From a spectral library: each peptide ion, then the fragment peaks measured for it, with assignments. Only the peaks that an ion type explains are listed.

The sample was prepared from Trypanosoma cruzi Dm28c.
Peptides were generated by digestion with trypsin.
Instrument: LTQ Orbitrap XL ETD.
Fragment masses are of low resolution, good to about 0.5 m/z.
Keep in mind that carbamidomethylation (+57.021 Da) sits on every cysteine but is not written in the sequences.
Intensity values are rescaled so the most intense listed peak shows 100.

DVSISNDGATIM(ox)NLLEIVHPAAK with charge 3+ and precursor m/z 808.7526
```text
{386.2, 5.7} "y4+"
{397.2, 4.9} "b4-H2O+"
{731.4, 10.0} "b7+"
{732.4, 3.7} "b7+ M+1"
{737.6, 13.8} "y21+++"
{783.4, 4.5} "y14++"
{847.7, 14.9} "y16++"
{864.5, 3.9} "y8+"
{905.2, 13.3} "y17++"
{962.2, 23.9} "y18++"
{977.5, 4.4} "y9+"
{1005.8, 100.0} "y19++"
{1062.2, 15.1} "y20++"
{1072.6, 4.2} "y10-H2O+"
{1105.8, 33.5} "y21++"
```
Assignment confidence: 99%

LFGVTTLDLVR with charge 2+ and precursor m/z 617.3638
```text
{233.1, 15.8} "a2+"
{261.1, 15.2} "b2+"
{274.2, 2.7} "y2+"
{318.2, 15.3} "b3+"
{387.3, 11.4} "y3+"
{389.3, 24.6} "a4+"
{417.3, 8.5} "b4+"
{500.3, 3.3} "b5-H2O+"
{502.3, 18.1} "y4+"
{503.2, 2.9} "y4+ M+1"
{518.4, 4.2} "b5+"
{560.9, 7.3} "y10++"
{714.5, 2.7} "b7-H2O+"
{716.4, 28.8} "y6+"
{717.4, 7.4} "y6+ M+1"
{732.5, 2.2} "b7+"
{817.5, 100.0} "y7+"
{818.4, 35.3} "y7+ M+1"
{916.6, 4.1} "y8+"
{955.5, 4.1} "y9-H2O+"
{973.5, 54.3} "y9+"
{974.6, 24.5} "y9+ M+1"
```
Assignment confidence: 99%

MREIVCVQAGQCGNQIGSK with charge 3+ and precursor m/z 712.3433
```text
{291.2, 38.8} "y3+"
{404.4, 21.9} "y4+"
{432.3, 26.9} "y8++"
{445.0, 30.3} "b7++"
{524.8, 30.3} "y10++"
{530.5, 22.3} "b4+"
{544.3, 34.7} "b9++"
{611.3, 20.3} "b5-H2O+"
{624.5, 24.8} "y12++"
{629.4, 50.5} "b5+"
{636.7, 54.3} "b11++"
{754.2, 25.6} "y14++"
{789.6, 41.7} "b6+"
{803.5, 19.8} "y15++"
{863.5, 79.3} "y8+"
{864.6, 22.7} "y8+ M+1"
{866.8, 23.6} "b15++"
{888.5, 36.9} "b7+"
{923.3, 100.0} "b16++"
{1048.6, 29.1} "y10+"
```
Assignment confidence: 99%